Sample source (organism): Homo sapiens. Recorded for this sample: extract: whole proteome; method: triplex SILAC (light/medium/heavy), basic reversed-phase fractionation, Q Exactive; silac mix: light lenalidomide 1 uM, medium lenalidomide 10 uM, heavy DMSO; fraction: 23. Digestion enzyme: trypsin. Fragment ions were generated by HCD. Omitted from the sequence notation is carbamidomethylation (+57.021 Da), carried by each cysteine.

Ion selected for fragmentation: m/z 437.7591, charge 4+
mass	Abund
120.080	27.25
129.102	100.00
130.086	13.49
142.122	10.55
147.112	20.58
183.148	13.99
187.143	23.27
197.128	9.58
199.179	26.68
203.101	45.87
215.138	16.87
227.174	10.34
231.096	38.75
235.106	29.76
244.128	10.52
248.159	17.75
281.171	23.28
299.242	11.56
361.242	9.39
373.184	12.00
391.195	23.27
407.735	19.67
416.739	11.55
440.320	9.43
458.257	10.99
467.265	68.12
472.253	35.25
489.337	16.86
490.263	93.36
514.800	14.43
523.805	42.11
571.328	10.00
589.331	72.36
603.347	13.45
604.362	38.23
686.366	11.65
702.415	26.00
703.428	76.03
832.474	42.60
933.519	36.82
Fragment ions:
- 120.080: imm. F
- 129.102: y1-H2O
- 130.086: y1-NH3
- 147.112: y1
- 187.143: internal LT-CO
- 197.128: internal LT-H2O
- 199.179: internal LL-CO
- 203.101: internal TE-CO
- 215.138: internal LT
- 227.174: internal LL
- 231.096: internal TE
- 235.106: a2
- 244.128: internal DK
- 248.159: y2
- 361.242: y3
- 373.184: b3-H2O
- 391.195: b3
- 407.735: y7-H2O++
- 416.739: y7++
- 440.320: internal KVVL
- 458.257: y8-H2O++
- 467.265: y8++
- 472.253: b4-H2O
- 489.337: y4
- 490.263: b4
- 514.800: y9-H2O++
- 523.805: y9++
- 589.331: b5
- 604.362: y5
- 702.415: b6
- 703.428: y6
- 832.474: y7
- 933.519: y8
Possible sequences:
- DFKVVLLTEVDKLTK, probability 99%
PTMs: none; Chemical formula: C81H138N18O24; Calculated mass: 1747.0131 Da; Intensity explained: 92%; Bonds covered: 12 of 14; Protein match: Replication factor C subunit 3 (RFC3, P40938); Location: 128-142; Order not fixed by the main ion series: D1-K3